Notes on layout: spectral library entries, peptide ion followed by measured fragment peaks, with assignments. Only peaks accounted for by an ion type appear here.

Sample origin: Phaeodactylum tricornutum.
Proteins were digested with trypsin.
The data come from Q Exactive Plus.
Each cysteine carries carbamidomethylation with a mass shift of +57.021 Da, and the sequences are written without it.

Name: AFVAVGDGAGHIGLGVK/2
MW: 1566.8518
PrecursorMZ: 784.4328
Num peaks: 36
120.080 23 imm(F)
129.102 14 y1-H2O
130.086 7 y1-NH3
143.117 15 internal VA-CO
147.112 12 y1
171.112 21 internal VA
191.117 44 a2
219.112 95 b2
219.148 8 internal FV-CO
228.133 5 internal AVG
247.143 7 internal FV
270.180 6 internal VAV
303.201 11 y3
318.180 100 b3
341.217 5 internal IGLG
361.222 11 a4
389.216 58 b4
454.768 5 y10 2+
460.291 5 a5
473.306 32 y5
488.284 5 b5
540.791 13 y12 2+
586.390 19 y6
590.327 16 y13 2+
625.845 11 y14 2+
675.379 5 y15 2+
723.448 9 y7
780.468 18 y8
851.505 6 y9
908.528 37 y10
1023.555 14 y11
1062.561 7 y12-H2O
1080.575 90 y12
1179.643 32 y13
1250.680 28 y14
1349.750 5 y15
Assignment confidence: 99%

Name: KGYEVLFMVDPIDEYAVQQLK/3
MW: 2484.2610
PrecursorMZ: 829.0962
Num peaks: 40
171.112 12 internal AV
183.149 92 internal PI-CO
185.091 12 internal DP-CO
200.138 11 internal VQ-CO
201.123 26 internal EV-CO
211.144 37 internal PI
213.086 17 internal DP
215.103 14 internal VD
217.081 14 internal DE-CO
228.133 39 internal VQ
229.117 11 internal EV
242.150 14 internal QL
245.076 29 internal DE
257.123 13 internal QQ
260.197 16 y2
326.169 76 internal DPI
346.142 16 internal MVD
356.193 12 internal VQQ
358.161 10 internal IDE
370.244 15 y3-H2O
388.255 14 y3
441.197 16 internal DPID
449.201 14 internal GYEV
455.213 30 internal PIDE
499.289 44 y4-NH3
516.311 44 y4
577.300 17 b5
615.383 54 y5
652.339 25 y11 2+
662.383 11 a6
686.423 66 y6
690.380 52 b6
837.448 98 b7
849.479 46 y7
968.486 89 b8
978.524 30 y8
1067.554 44 b9
1093.546 100 y9
1182.585 98 b10
1303.689 48 y11
Assignment confidence: 99%